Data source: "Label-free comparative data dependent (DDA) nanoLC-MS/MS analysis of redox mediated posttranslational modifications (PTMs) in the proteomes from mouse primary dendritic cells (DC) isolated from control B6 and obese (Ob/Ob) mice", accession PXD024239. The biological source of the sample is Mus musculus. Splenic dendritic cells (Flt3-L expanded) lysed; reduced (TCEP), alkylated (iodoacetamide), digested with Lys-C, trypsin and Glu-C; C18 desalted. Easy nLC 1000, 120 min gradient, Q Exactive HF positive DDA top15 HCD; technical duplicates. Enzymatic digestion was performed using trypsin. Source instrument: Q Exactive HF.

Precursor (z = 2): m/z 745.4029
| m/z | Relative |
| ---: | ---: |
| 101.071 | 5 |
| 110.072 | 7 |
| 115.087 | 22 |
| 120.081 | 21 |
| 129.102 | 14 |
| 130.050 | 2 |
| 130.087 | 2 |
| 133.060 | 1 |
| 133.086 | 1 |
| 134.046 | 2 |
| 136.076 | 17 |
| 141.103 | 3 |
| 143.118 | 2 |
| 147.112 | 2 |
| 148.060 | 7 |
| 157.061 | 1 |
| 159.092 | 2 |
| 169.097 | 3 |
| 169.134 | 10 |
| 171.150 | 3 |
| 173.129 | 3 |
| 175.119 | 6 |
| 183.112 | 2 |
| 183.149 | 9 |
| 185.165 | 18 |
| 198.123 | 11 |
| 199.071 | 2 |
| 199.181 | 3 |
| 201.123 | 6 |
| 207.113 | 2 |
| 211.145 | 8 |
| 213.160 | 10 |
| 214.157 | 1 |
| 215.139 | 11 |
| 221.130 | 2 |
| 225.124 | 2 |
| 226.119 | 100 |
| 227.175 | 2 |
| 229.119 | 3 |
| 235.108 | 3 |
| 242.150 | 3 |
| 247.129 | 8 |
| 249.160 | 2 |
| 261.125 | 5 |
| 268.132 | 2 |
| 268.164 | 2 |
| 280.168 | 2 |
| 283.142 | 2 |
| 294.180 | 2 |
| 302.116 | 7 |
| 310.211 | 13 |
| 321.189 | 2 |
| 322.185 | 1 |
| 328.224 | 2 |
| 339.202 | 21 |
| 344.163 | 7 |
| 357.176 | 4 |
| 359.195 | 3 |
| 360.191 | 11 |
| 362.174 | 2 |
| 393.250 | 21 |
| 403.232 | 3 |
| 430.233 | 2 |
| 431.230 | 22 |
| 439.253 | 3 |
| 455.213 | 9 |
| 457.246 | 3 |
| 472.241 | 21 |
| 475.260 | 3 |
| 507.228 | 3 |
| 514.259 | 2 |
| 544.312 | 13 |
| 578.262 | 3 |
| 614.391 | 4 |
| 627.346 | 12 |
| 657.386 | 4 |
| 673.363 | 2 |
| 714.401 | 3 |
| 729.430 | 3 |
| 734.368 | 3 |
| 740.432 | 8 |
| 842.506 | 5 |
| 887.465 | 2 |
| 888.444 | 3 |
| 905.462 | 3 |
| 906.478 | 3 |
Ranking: {"LTLM(ox)PVYALPQLD": 0.99}
Elemental formula: C69H112N14O20S
Calculated mass: 1488.7898 Da
Bond coverage: 6 of 12
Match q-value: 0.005
Protein's organism: Mus musculus
Termini: one end was not made by the enzyme
Assignments:
mz,ion
134.046,y1
247.129,y2
472.241,y4
215.139,b2
328.224,b3
475.260,b4
229.119,y2-H2O
357.176,y3-H2O
455.213,y4-NH3
310.211,b3-H2O
457.246,b4-H2O
887.465,b8-H2O
101.071,immonium Q
136.076,immonium Y